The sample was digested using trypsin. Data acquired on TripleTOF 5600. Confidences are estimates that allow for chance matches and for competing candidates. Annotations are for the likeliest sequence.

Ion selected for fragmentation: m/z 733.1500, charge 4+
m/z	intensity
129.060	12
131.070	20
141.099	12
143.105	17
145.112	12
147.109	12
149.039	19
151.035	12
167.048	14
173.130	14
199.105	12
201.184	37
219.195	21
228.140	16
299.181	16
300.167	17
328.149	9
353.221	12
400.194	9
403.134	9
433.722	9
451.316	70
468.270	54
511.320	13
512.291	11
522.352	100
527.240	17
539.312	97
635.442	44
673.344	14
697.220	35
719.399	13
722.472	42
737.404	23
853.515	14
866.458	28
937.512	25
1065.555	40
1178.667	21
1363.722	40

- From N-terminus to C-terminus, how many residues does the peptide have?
  Residues: 22.

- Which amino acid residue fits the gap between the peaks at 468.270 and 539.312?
  It works out to 71.042, which fits alanine (A) (residue mass 71.037).

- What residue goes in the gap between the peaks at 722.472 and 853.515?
  The spacing comes out at 131.043. That corresponds to methionine (M), residue mass 131.040.

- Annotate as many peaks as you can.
  451.32: y1; 522.35: y2; 635.44: y3; 722.47: y4; 853.52: y5; 468.27: b1; 539.31: b2; 737.40: b4; 866.46: b5; 1065.56: b7; 1363.72: b10; 353.22: y4-NH3^2; 719.40: b4-H2O; 511.32: a2; 328.15: internal PTE

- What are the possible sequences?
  {"[+304.2054]-YAPTEAQLNAVDALIDSMSLAK[+304.2054]": 0.99}